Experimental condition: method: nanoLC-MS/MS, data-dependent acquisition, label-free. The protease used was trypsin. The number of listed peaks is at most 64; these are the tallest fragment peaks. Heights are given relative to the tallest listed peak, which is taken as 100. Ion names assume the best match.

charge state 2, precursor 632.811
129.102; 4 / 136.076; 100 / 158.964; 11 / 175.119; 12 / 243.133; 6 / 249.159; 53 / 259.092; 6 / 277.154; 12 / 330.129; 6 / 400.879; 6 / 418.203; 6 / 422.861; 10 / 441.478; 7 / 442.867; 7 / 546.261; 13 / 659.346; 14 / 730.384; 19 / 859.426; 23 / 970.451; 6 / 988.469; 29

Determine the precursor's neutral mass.
Taking the proton mass 1.00728 off the m/z and then multiplying by 2 gives 1263.607 Da.

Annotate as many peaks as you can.
- 175.119: y1 +R
- 418.203: y3 +NE
- 546.261: y4 +Q
- 659.346: y5 +L
- 730.384: y6 +A
- 859.426: y7 +E
- 988.469: y8 +E
- 277.154: b2 +YL
- 970.451: y8-H2O
- 249.159: a2
- 243.133: internal-LE
- 259.092: internal-EE
- 330.129: internal-EEA
- 136.076: imm. Y

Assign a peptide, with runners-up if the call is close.
YLEEALQNER
ID confidence: 0.99

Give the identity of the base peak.
The annotation at m/z 136.076 is imm. Y, which stands for the immonium ion of tyrosine.

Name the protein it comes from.
Ethylmalonyl-CoA decarboxylase (Echdc1, Q6AYG5), residues 266 to 275.

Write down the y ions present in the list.
y1, y3, y4, y5, y6, y7 and y8.

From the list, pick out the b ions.
b2.